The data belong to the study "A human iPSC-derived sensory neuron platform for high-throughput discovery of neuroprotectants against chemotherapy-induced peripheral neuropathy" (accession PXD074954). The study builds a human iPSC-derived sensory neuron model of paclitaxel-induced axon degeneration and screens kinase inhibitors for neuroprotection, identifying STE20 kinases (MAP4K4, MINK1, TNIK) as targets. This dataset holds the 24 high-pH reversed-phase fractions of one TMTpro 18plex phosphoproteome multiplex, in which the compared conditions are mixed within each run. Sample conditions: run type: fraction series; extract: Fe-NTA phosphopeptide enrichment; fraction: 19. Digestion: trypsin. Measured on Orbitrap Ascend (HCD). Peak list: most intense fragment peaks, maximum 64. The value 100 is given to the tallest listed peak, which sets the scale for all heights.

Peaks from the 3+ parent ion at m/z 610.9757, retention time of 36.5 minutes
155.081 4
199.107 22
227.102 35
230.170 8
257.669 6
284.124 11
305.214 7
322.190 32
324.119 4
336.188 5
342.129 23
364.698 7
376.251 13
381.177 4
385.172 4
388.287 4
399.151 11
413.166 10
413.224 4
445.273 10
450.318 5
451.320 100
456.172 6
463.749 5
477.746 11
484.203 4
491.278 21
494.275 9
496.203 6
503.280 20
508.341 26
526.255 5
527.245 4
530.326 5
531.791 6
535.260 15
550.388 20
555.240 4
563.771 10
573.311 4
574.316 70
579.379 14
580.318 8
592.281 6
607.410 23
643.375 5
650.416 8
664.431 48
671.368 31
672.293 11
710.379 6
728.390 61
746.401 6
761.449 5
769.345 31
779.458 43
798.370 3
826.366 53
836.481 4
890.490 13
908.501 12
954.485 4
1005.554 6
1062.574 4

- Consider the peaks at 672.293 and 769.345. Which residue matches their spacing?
  It works out to 97.052, which fits proline (P) (residue mass 97.053).

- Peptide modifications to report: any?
  Modified: yes (a TMTpro tag on the N-terminus, phosphorylation on T3 and a TMTpro tag on K12).

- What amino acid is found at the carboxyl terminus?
  Lysine (K).

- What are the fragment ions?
  451.320: y1
574.316: b3-H3PO4
728.390: b5-H3PO4
826.366: b5
664.431: y4
779.458: y5
227.102: PE internal
671.368: b4-H3PO4
769.345: b4
342.129: PED internal
607.410: y3
199.107: PE-CO internal
491.278: b2
550.388: y2
503.280: y7++
890.490: y6-H2O
376.251: b1
908.501: y6
284.124: GPE internal
399.151: GPED internal
672.293: b3
494.275: y7-H2O++
580.318: y9++
305.214: whole tag
531.791: y8++
456.172: PEDGG internal
1005.554: y7
496.203: PGPED internal
761.449: y5-H2O
324.119: PED-H2O internal
1062.574: y8
155.081: PG internal
381.177: PGPE internal
555.240: PEDGGV internal
954.485: b7-H3PO4
798.370: a5

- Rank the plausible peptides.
  [TMTpro]-ADT[Phospho]PGPEDGGVK[TMTpro] (99%)

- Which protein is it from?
  Histone-lysine N-methyltransferase 2D (KMT2D, O14686), residues 1841 to 1852.

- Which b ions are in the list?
  b1, b2, b3, b4 and b5.

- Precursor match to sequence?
  The error is -0.3 ppm relative to the theoretical m/z of 610.9759.

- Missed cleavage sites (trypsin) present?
  Count: 0.